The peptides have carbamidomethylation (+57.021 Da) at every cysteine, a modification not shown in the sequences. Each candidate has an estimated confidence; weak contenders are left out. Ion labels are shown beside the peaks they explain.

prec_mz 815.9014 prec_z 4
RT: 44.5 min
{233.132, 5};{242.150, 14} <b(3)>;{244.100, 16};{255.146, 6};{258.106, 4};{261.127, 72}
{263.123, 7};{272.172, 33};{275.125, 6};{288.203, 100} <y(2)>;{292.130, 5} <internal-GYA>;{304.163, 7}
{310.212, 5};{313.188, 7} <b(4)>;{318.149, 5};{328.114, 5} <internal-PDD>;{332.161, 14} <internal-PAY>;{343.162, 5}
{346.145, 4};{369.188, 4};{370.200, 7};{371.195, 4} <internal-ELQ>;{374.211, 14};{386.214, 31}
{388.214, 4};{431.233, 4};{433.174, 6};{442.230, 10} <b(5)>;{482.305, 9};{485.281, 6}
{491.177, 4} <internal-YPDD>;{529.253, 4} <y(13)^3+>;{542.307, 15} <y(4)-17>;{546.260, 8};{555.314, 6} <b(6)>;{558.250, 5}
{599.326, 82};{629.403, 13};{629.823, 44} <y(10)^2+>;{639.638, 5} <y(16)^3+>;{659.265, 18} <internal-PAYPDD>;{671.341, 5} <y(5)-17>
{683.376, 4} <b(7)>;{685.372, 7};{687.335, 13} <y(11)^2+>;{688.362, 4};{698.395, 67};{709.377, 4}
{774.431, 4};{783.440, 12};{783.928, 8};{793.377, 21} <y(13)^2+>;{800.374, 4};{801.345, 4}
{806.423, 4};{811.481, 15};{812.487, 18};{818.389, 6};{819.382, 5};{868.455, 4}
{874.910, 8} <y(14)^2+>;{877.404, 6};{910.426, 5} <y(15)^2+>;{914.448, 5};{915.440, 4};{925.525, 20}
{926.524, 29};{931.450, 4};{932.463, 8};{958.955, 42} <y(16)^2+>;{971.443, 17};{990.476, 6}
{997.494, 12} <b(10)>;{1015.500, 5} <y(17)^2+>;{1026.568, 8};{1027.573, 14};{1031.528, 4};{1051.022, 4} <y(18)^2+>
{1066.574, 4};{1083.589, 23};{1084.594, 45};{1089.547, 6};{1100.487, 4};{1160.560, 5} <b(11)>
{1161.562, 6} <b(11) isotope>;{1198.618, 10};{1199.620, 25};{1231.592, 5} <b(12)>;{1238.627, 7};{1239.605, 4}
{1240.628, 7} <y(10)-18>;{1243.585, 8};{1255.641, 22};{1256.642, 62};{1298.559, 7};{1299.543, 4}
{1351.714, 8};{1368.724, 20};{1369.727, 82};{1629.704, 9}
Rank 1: AAVAELQEQGYALPAYPDDPKTDEERDIR (high, 99%)
Molecular formula: C141H218N38O51; Calculated monoisotopic mass: 3259.5633 Da; Mass error: +4.0 ppm; Intensity explained: 28%; Backbone bonds with an ion: 15 of 28; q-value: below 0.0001; Neutral mass: 3259.576 Da; Residues whose order the peaks leave open: A1-V3, E8-G10, P17-D18, P20-D27, I28-R29

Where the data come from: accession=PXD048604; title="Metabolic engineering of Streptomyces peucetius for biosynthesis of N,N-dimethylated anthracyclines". Organism: Streptomyces peucetius subsp. caesius. Enzymatic digestion was performed using trypsin. The measurements used Q Exactive HF as the mass spectrometer and HCD for fragmentation.